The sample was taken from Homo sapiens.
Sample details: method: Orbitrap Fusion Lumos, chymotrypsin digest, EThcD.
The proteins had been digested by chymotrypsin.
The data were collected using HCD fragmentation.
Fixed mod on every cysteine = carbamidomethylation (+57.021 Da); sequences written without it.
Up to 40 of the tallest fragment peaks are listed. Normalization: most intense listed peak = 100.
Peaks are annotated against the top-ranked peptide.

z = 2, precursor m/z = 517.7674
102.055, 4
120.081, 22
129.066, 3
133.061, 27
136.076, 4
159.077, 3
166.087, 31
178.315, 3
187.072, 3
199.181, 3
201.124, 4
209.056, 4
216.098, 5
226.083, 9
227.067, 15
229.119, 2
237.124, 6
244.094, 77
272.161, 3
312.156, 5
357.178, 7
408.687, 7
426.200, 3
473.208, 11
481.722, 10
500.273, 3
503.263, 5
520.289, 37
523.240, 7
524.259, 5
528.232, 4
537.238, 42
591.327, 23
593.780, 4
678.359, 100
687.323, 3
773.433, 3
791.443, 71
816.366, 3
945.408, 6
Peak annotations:
166.087 → y(1)
520.289 → y(4)
591.327 → y(5)
678.359 → y(6)
791.443 → y(7)
244.094 → b(2)
357.178 → b(3)
503.263 → y(4)-NH3
773.433 → y(7)-H2O
226.083 → b(2)-H2O
227.067 → b(2)-NH3
426.200 → b(4)-H2O
216.098 → a(2)
159.077 → internal SA
201.124 → internal LS
272.161 → internal LSA
120.081 → Imm-F
Best candidate: DQLSAPRTF, very strong
Modified residues: none; Theoretical neutral mass: 1033.5193 Da; Precursor error: +1.0 ppm; From protein: N-acetylmuramoyl-L-alanine amidase (PGLYRP2, Q96PD5)